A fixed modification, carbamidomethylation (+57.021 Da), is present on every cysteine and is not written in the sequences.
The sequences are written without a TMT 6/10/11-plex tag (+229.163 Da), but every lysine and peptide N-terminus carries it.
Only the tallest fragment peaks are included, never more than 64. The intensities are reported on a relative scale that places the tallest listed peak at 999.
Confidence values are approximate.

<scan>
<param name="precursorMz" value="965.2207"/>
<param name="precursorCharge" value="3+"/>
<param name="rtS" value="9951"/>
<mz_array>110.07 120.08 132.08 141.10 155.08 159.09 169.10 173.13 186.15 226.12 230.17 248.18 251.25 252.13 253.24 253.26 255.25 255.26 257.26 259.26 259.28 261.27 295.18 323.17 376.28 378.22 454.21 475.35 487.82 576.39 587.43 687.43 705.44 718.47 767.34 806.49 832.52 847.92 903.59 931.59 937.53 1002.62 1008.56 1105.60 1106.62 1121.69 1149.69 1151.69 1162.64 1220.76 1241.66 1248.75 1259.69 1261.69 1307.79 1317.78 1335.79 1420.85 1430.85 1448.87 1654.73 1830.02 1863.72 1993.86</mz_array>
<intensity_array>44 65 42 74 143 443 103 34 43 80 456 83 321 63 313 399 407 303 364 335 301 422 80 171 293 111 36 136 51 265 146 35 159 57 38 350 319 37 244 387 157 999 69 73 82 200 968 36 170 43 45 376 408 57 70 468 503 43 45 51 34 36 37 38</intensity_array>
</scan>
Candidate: KMNVAFVSLWPGPAMTETVK (near certain)
Modified residues: only the fixed ones | Calculated mass: 2892.6214 Da | Error: +6.5 ppm | Bonds covered: 18 of 19 | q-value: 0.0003 | Precursor neutral mass: 2892.640 Da
Peak assignments:
imm(F) 120.08
int. PA-CO 141.10
int. PG 155.08
imm(W) 159.09
int. PA 169.10
int. GPA 226.12
intact tag 230.17
int. PGP 252.13
int. PGPA 323.17
y1 376.28
int. PGPAM 454.21
y2 475.35
y3 576.39
b1 587.43
y4-H2O 687.43
y4 705.44
b2 718.47
y5 806.49
b3 832.52
a4 903.59
b4 931.59
y6 937.53
b5 1002.62
y7 1008.56
a6 1121.69
b6 1149.69
y9 1162.64
a7 1220.76
b7 1248.75
y10 1259.69
a8 1307.79
b8-H2O 1317.78
b8 1335.79
b9 1448.87

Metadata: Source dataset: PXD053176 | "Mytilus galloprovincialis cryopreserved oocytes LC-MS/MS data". The sample under study is from Mytilus galloprovincialis. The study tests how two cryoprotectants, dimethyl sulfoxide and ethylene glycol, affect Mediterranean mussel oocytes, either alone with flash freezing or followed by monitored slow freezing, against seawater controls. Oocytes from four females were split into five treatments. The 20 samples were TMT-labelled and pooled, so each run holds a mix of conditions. Proteolytic enzyme: trypsin. Instrument for these spectra: LTQ Orbitrap Elite.